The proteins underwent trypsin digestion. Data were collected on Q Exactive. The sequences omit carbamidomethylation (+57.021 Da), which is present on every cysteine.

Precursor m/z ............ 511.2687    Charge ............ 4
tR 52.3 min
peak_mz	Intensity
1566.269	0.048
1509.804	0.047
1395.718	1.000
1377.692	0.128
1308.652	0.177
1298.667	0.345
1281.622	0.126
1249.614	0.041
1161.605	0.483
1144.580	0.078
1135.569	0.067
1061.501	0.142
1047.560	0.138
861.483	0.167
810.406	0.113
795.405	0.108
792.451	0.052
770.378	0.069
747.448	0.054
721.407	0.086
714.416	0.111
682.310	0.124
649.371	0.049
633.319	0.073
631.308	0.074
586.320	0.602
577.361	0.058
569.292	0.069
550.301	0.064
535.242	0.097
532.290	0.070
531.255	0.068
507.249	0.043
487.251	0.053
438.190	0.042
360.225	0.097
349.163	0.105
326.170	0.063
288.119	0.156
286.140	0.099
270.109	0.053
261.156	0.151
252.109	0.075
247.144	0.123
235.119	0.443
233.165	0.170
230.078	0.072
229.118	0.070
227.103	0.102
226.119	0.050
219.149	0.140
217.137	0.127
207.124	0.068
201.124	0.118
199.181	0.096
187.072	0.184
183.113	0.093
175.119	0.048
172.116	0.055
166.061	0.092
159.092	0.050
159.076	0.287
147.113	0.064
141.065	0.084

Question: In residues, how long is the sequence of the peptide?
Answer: Length: 17 residues.

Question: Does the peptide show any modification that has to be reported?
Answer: Modifications to report: none.

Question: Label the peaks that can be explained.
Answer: 141.07 -> b2-H2O, 147.11 -> y1, 159.08 -> b2, 159.09 -> W immonium, 187.07 -> internal GE, 201.12 -> internal EV-CO, 207.12 -> internal PH-CO, 219.15 -> internal VF-CO, 227.10 -> internal PE, 229.12 -> internal EV, 235.12 -> internal PH, 247.14 -> internal VF, 252.11 -> internal HN, 261.16 -> y2, 270.11 -> b3-H2O, 286.14 -> internal GEV, 288.12 -> b3, 326.17 -> internal PEV, 349.16 -> internal PHN, 360.23 -> y3, 438.19 -> internal HNW, 535.24 -> internal PHNW, 569.29 -> y5-NH3, 586.32 -> y5, 682.31 -> internal PHNWF, 714.42 -> y6, 810.41 -> internal PHNWFK, 861.48 -> y7, 1047.56 -> y8, 1144.58 -> y9-NH3, 1161.61 -> y9, 1298.67 -> y10, 1395.72 -> y11

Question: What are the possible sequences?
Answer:
1) TGEVFIPHNWFKPEVNK - very high

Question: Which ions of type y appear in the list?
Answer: y1, y2, y3, y5, y6, y7, y8, y9, y10 and y11.

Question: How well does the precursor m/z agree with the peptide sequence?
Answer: theoretical_mz=511.2678; error=+1.7 ppm.

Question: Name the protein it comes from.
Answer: DUF2846 domain-containing protein (FUT82_07675, A0A0B7GV89, Treponema phagedenis), residues 71 to 87.

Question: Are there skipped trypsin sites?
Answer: Count: 0.